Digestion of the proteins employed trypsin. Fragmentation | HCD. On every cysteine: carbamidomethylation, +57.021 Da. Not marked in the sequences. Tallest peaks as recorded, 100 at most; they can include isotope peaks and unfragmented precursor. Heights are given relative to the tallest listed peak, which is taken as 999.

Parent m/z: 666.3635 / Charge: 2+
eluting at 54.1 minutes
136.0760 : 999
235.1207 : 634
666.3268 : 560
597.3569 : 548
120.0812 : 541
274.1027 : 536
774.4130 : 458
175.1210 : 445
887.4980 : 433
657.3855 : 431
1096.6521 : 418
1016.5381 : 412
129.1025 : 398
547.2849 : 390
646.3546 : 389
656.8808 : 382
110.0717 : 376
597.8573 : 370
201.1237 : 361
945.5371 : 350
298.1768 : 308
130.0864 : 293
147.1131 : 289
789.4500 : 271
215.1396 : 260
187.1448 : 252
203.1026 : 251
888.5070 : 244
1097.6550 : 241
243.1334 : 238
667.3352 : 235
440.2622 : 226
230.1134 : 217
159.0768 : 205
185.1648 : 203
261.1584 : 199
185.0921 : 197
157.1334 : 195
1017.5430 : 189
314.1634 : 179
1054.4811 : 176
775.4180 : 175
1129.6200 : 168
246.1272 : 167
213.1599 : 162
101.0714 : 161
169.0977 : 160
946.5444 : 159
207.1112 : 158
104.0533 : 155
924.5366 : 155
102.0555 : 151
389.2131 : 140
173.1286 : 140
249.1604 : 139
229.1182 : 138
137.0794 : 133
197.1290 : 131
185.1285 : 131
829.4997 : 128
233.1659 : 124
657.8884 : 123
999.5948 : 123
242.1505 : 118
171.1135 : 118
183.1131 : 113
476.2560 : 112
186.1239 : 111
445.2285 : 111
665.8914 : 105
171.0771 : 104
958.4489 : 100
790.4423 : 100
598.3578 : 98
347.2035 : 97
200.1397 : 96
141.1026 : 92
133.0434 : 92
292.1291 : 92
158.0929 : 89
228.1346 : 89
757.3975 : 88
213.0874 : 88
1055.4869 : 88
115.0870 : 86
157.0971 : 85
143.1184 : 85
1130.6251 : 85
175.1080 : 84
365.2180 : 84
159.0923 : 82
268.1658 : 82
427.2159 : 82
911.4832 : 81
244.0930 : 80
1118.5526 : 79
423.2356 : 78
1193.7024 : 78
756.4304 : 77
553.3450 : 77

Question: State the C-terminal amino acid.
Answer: R, that is, arginine.

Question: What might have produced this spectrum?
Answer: TTIELQVAEATR
Chance of being right: 0.99

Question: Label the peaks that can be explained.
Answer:
* 101.0714 = Imm-Q
* 102.0555 = Imm-E
* 158.0929 = y1-NH3
* 175.1080 = a2
* 175.1210 = y1
* 185.0921 = b2-H2O
* 203.1026 = b2
* 298.1768 = b3-H2O
* 347.2035 = y3
* 427.2159 = b4-H2O
* 445.2285 = b4
* 547.2849 = y5
* 646.3546 = y6
* 774.4130 = y7
* 775.4180 = y7+i
* 887.4980 = y8
* 888.5070 = y8+i
* 1016.5381 = y9
* 1017.5430 = y9+i
* 1129.6200 = y10
* 1130.6251 = y10+i

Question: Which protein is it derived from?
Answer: Polymeric immunoglobulin receptor (Pigr, O70570, Mus musculus), residues 450 to 461.